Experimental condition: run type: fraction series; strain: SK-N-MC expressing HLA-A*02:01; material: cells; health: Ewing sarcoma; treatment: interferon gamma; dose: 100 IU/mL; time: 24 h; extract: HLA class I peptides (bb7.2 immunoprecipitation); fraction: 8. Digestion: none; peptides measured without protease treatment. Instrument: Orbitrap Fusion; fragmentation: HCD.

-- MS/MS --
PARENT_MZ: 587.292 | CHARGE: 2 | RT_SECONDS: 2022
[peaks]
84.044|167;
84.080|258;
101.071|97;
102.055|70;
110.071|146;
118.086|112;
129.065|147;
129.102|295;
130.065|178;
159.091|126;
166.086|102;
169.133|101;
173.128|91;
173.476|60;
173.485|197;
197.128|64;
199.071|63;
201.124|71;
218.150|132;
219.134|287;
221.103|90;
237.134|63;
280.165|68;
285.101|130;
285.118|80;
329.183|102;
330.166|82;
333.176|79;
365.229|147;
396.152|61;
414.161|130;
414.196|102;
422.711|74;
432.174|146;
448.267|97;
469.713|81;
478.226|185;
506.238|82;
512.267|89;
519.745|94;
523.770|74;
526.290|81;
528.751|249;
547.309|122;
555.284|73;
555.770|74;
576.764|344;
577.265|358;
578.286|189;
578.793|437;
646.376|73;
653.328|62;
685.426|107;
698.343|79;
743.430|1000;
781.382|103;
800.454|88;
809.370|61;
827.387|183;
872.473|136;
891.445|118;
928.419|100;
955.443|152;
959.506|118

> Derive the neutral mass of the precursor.
1172.569 Da, found by subtracting 1.00728 from the m/z and multiplying the difference by 2.

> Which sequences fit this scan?
1. KVHM(ox)WEQTV [secure, 99%]

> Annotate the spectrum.
84.044  Imm-E-H2O
84.080  Imm-K-NH3
101.071  Imm-Q
102.055  Imm-E
110.071  Imm-H
118.086  y1
159.091  Imm-W
201.124  y2-H2O
219.134  y2
329.183  y3-H2O
330.166  y3-NH3
365.229  b3
414.196  b6 2+
448.267  b4-CH4SO
469.713  b7-NH3 2+
478.226  b7 2+
512.267  b4
519.745  b8-H2O 2+
528.751  b8 2+
578.286  prec-H2O 2+
698.343  b5
809.370  b6-H2O
827.387  b6
891.445  b7-CH4SO
955.443  b7

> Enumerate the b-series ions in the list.
b3, b4, b5, b6, b7 and b8.